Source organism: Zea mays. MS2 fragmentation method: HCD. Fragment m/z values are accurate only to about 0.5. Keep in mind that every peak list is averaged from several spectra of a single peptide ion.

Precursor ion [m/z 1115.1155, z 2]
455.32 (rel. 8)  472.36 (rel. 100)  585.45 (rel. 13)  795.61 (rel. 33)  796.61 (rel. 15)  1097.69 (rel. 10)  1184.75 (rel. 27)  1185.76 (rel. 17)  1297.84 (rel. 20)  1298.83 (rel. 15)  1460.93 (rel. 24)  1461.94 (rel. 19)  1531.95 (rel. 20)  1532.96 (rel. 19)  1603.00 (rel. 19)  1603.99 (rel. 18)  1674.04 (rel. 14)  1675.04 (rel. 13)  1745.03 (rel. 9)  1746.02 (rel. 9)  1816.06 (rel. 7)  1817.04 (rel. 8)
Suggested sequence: LGSGVAAAAAYLSNSTPLIPSRI
Estimated confidence: 99%
Elemental formula: C99H165N27O31 | Monoisotopic mass: 2228.2165 Da | Intensity explained: 100% | Bonds covered: 12 of 22 | Residues the ladder does not order: L1-V5, N14-T16, P17-L18, P20-I23
What each peak is:
- 455.32: y4-NH3
- 472.36: y4
- 585.45: y5
- 795.61: y7
- 796.61: y7 13C
- 1097.69: y10
- 1184.75: y11
- 1185.76: y11 13C
- 1297.84: y12
- 1298.83: y12 13C
- 1460.93: y13
- 1461.94: y13 13C
- 1531.95: y14
- 1532.96: y14 13C
- 1603.00: y15
- 1603.99: y15 13C
- 1674.04: y16
- 1675.04: y16 13C
- 1745.03: y17
- 1746.02: y17 13C
- 1816.06: y18
- 1817.04: y18 13C